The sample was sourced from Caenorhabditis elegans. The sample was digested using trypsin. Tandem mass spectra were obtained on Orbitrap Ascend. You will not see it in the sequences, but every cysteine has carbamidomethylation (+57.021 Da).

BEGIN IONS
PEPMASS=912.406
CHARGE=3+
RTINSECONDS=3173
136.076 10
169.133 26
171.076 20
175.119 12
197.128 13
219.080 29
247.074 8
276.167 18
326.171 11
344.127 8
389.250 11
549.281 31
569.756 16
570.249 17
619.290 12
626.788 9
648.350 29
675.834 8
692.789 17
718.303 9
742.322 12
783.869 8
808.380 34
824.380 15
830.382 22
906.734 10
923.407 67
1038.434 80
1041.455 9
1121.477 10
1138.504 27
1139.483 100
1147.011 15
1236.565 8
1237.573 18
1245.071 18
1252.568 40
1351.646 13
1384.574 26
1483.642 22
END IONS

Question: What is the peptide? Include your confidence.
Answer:
1. DMPVENYDKYEVLTDN[Deamidated]CVCITR 0.99

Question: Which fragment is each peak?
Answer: 136.076 [Imm-Y], 169.133 [PV-CO internal], 175.119 [y1], 197.128 [PV internal], 219.080 [a2], 247.074 [b2], 276.167 [y2], 326.171 [PVE internal], 344.127 [b3], 389.250 [y3], 549.281 [y4], 570.249 [y9++], 626.788 [y10++], 648.350 [y5], 692.789 [b11++], 718.303 [PVENYD internal], 742.322 [b12++], 808.380 [y6], 830.382 [y20+++], 906.734 [precursor-NH3+++], 923.407 [y7], 1038.434 [y8], 1121.477 [y9-H2O], 1138.504 [y18-NH3++], 1139.483 [y9], 1147.011 [y18++], 1236.565 [y20-NH3++], 1245.071 [y20++], 1252.568 [y10], 1351.646 [y11], 1384.574 [b11], 1483.642 [b12]